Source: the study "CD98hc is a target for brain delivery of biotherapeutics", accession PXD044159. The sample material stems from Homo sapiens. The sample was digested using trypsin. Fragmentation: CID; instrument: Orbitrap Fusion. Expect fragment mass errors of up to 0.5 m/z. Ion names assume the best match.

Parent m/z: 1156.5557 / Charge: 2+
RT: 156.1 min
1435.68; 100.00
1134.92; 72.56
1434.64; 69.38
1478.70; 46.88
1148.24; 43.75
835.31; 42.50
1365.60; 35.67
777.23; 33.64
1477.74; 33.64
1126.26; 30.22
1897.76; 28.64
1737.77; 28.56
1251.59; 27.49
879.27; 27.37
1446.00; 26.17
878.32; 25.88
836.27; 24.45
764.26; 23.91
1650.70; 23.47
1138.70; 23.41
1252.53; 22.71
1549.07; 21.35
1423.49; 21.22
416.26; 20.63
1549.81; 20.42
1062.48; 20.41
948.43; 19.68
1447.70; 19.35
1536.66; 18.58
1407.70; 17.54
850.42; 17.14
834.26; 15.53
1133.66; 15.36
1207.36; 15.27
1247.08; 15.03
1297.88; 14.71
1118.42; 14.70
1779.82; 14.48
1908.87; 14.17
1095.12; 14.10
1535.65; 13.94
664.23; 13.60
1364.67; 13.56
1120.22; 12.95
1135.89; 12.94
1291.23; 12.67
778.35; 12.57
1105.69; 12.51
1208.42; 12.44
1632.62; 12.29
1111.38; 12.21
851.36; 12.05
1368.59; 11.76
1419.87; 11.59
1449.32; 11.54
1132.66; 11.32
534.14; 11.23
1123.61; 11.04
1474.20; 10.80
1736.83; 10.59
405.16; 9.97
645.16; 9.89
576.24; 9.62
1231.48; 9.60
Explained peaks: y12 at 1434.64; y7 at 835.31; b4 at 777.23; b10 at 1477.74; b8 at 1251.59; b5 at 878.32; y7 iso1 at 836.27; y6 at 764.26; b8 iso1 at 1252.53; b1 at 416.26; y8 at 948.43; a5 at 850.42; y13 at 1535.65; b9 at 1364.67; b4 iso1 at 778.35; y14-NH3 or b12-NH3 at 1632.62; y4 at 534.14; y15 at 1736.83; y3 at 405.16; b3-H2O or y5-H2O at 645.16; b2 at 576.24
Proposed peptides:
1. (tmt)-WC(cam)SNTPFELIATEETER: very strong, 99%
Molecular formula: C98[13C]4H155N24[15N]O34S | Mass error: -1.1 ppm | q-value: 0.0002 | Organism: Homo sapiens | Precursor neutral mass: 2311.097 Da | Order not fixed by the main ion series: S3-N4, P6-E8, T12-E13, T15-R17